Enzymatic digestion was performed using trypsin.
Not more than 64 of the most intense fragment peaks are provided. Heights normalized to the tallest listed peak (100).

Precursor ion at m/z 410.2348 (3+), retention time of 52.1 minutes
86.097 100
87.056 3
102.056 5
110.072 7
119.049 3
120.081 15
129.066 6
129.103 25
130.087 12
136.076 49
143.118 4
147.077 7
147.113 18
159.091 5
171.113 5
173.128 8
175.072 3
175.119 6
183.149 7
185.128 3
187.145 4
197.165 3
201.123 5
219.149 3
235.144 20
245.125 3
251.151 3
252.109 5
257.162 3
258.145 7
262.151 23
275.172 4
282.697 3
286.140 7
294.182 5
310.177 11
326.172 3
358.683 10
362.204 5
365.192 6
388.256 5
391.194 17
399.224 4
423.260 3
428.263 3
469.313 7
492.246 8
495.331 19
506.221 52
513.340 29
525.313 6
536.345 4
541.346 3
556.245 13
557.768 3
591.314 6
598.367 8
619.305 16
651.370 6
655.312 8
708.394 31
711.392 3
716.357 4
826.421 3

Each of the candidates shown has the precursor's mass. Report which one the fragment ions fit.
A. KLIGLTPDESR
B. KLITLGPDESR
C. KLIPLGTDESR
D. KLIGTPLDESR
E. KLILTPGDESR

The answer is KLIGTPLDESR, option D.

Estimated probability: 99%
Fragment ions: [(86.097, "immonium L/I"), (506.221, "y4"), (513.340, "b5"), (262.151, "y2"), (495.331, "b5-H2O"), (391.194, "y3"), (619.305, "y5"), (358.683, "y6++"), (175.119, "y1"), (171.113, "int. IG"), (102.056, "immonium E"), (143.118, "int. IG-CO"), (716.357, "y6"), (245.125, "y2-NH3"), (326.172, "int. PLD")]
Likely co-fragmented peptide: LSSNDWHIQK, charge 3, m/z 409.88; its peaks: y1 147.113, b2 201.123, y2 275.172, y3 388.256, y4 525.313, y5 711.392, y6 826.421